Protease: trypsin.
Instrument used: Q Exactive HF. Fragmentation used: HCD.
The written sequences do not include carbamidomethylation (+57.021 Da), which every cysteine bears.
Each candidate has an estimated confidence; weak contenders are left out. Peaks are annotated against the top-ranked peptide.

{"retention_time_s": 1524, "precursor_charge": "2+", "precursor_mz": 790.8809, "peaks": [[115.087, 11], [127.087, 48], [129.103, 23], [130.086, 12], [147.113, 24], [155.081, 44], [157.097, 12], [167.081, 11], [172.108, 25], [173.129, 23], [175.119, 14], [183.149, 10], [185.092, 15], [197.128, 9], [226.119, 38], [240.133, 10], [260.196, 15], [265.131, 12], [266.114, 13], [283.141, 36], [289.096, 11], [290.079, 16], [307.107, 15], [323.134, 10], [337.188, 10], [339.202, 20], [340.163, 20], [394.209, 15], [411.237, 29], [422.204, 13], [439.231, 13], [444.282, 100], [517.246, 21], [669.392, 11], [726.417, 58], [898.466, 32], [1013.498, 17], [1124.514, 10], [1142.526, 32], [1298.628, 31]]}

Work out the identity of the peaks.
| m/z | ion |
|---|---|
| 127.087 | a2 |
| 129.103 | y1-H2O |
| 130.086 | y1-NH3 |
| 147.113 | y1 |
| 155.081 | b2 |
| 157.097 | int(GV) |
| 167.081 | int(PS-H2O) |
| 185.092 | int(PS) |
| 226.119 | int(PQ) |
| 260.196 | y2 |
| 265.131 | b3-H2O |
| 266.114 | b3-NH3 |
| 283.141 | b3 |
| 323.134 | b4-NH3 |
| 340.163 | b4 |
| 411.237 | a5 |
| 422.204 | b5-NH3 |
| 439.231 | b5 |
| 444.282 | y4 |
| 669.392 | y6 |
| 726.417 | y7 |
| 898.466 | y9 |
| 1013.498 | y10 |
| 1124.514 | y11-H2O |
| 1142.526 | y11 |
| 1298.628 | y13 |

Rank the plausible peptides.
GPQGVEDGDGPQPSLK
Conf.: 0.99

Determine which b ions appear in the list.
b2, b3, b4 and b5.

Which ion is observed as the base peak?
m/z 444.282 is identified as y4, representing the last 4 residues (PSLK), charge 1+.

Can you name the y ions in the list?
y1, y2, y4, y6, y7, y9, y10, y11 and y13.

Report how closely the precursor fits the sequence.
m/z (calc) = 790.8812; error = -0.4 ppm.